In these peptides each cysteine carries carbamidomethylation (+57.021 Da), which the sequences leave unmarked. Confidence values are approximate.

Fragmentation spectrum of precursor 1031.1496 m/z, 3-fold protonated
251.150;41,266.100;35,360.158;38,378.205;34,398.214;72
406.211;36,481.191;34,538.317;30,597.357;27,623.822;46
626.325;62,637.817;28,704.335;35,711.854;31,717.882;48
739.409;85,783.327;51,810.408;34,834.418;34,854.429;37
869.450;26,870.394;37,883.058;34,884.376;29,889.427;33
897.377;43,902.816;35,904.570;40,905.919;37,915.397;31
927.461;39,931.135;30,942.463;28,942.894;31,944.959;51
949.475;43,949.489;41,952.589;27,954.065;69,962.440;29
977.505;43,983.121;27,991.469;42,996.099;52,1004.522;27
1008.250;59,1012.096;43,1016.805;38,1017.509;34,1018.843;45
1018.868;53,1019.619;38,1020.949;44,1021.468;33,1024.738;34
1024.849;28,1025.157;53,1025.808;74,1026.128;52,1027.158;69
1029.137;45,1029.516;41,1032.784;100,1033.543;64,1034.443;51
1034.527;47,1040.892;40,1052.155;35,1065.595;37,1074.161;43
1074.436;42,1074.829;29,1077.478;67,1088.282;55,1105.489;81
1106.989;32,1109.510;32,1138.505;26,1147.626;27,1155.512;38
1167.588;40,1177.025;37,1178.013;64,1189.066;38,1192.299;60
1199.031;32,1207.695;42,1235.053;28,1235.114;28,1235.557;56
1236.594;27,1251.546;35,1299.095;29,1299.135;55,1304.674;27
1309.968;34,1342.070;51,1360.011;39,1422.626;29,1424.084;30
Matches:
- LHFVELGSGPAVCLCHGFPESWYSWR: 0.90
PTMs: only the fixed ones
Calculated mass: 3090.4269 Da
Precursor error: +0.0 ppm
Matched intensity: 10%
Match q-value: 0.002
Protein match: Bifunctional epoxide hydrolase 2 (EPHX2, P34913)
Position in protein: 250-275
Observed mass: 3090.427 Da
Order not shown by the fragments: L1-H2, V4-E5, G7-V12, C13-H16, G17-F18, P19-R26
Identified fragments: {"b(2)": 251.150, "b(3)": 398.214, "b(5)": 626.325, "b(6)": 739.409, "b(16)^2": 889.427, "y(14)^2": 942.894, "b(18)^2": 991.469, "y(20)^2": 1177.025}

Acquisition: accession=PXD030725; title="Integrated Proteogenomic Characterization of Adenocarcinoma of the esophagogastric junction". Organism: Homo sapiens. Tissue ground under liquid nitrogen, lysed, TCA precipitated, trypsin digested; phosphopeptides enriched by IMAC; nanoElute reversed-phase gradient, timsTOF Pro in PASEF mode. Conditions of this sample: material: esophagogastric junction tissue. Protein cleavage by trypsin.